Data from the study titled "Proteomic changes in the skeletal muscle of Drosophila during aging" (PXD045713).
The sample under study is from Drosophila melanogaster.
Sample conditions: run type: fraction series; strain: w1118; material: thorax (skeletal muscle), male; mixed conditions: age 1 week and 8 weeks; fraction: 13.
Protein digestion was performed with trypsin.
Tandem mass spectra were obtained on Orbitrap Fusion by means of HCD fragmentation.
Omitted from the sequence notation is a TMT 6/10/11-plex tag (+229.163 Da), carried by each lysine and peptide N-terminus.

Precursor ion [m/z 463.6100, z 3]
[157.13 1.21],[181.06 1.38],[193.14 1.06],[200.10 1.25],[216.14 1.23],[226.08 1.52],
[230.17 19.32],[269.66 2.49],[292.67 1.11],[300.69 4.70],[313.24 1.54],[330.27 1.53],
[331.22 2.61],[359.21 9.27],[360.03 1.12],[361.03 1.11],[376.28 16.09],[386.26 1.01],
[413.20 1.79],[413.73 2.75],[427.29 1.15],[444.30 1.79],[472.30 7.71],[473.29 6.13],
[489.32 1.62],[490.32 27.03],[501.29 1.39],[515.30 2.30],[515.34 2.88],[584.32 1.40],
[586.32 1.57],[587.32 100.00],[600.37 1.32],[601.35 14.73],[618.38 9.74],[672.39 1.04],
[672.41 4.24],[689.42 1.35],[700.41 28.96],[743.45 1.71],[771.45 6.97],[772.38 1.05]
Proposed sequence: ELDLAQNK, 99%
Modified residues: only the fixed ones; Molecular formula: C55[13C]8H107N13[15N]2O19; Calculated mass: 1387.8077 Da; Error: +0.4 ppm; Intensity explained: 87%; Bond coverage: 7 of 7; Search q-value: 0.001; Neutral mass: 1387.808 Da; Residues whose order the peaks leave open: none
Annotation:
200.10 int(AQ)
230.17 tag ion
331.22 a1
359.21 b1
376.28 y1
444.30 a2
472.30 b2
473.29 y2-NH3
490.32 y2
587.32 b3
600.37 y3-H2O
601.35 y3-NH3
618.38 y3
672.39 y4-NH3
672.41 a4
689.42 y4
700.41 b4
743.45 a5
771.45 b5